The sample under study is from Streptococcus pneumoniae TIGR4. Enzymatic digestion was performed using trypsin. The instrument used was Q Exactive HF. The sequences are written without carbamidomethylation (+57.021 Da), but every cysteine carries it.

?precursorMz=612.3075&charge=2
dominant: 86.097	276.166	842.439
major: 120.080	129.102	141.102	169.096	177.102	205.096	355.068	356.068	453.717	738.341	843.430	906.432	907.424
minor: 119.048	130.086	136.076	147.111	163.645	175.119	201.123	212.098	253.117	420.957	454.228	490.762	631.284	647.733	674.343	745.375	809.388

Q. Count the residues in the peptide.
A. Its length is 11 residues.

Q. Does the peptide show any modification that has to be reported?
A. Yes, modified as follows: oxidation on M7.

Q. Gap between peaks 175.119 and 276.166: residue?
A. Subtraction gives 101.047, which matches the residue mass of threonine (T) (101.048).

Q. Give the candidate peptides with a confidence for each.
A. GFIPASM[+15.9949]LDTR - 99%

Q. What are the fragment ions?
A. 175.119 -> y1 +R | 276.166 -> y2 +T | 738.341 -> y6 | 809.388 -> y7 +A | 906.432 -> y8 +P | 453.717 -> y8++ | 205.096 -> b2 +GF | 674.343 -> y6-CH4SO | 842.439 -> y8-CH4SO | 177.102 -> a2 | 141.102 -> PA-CO internal | 169.096 -> PA internal | 86.097 -> Imm-L/I | 120.080 -> Imm-F